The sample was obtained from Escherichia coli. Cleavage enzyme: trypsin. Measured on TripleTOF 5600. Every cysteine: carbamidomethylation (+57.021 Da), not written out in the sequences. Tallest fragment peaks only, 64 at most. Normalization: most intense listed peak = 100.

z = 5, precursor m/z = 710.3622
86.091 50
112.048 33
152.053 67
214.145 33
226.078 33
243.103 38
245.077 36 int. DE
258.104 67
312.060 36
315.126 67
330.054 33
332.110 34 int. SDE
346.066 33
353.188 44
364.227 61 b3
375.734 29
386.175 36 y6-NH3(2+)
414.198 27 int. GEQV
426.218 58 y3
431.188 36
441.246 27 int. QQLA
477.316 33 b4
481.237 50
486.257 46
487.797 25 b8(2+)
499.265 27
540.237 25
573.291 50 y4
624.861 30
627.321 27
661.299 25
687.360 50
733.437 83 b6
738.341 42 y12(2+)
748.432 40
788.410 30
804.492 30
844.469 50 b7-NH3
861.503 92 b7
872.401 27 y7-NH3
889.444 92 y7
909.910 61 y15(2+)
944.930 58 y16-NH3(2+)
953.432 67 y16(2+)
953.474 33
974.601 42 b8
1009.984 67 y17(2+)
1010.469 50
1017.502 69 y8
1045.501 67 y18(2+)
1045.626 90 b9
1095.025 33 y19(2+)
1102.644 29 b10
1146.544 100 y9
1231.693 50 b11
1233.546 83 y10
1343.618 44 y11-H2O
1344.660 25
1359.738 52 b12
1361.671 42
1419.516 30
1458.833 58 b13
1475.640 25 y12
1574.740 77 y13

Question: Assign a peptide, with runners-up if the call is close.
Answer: ILHIQQQLAGEQVALSDEVNQSEQTTNFHNR (99%)

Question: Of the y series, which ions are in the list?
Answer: y3, y4, y7, y8, y9, y10, y12, y13, y15, y16, y17, y18 and y19.

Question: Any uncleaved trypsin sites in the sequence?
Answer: No missed sites.